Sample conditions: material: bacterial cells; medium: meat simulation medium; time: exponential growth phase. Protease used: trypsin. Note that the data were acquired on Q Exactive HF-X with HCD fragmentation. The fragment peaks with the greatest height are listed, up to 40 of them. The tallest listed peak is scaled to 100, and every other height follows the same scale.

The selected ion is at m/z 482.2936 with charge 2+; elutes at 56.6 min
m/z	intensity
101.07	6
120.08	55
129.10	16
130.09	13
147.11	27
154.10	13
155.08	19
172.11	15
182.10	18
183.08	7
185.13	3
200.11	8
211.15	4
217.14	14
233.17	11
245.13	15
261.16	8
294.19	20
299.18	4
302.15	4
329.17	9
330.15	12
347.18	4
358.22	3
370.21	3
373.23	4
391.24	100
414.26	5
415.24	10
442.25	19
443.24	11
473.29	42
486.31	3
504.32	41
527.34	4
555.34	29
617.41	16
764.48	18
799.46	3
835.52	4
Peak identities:
ion	m/z
y1 +K	147.11
y2 +F	294.19
y3 +P	391.24
y4 +L	504.32
y5 +L	617.41
y6 +F	764.48
y7 +A	835.52
b2 +QA	200.11
b3 +F	347.18
y1-H2O	129.10
y1-NH3	130.09
y3-H2O	373.23
y4-H2O	486.31
b2-H2O	182.10
b2-NH3	183.08
b3-H2O	329.17
b3-NH3	330.15
b4-H2O	442.25
b4-NH3	443.24
b5-H2O	555.34
b7-H2O	799.46
a1	101.07
a2	172.11
precursor-H2O++	473.29
LP internal	211.15
PF-CO internal	217.14
FL-CO internal	233.17
PF internal	245.13
FL internal	261.16
LPF internal	358.22
immonium F	120.08
Suggested sequence: QAFLLPFK, 99%
Chemical formula: C49H74N10O10 | Monoisotopic mass: 962.5589 Da | Mass error: +14.2 ppm | Cleavages seen: 7 of 7 | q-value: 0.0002 | Protein's organism: Brochothrix thermosphacta | Order not fixed by the main ion series: none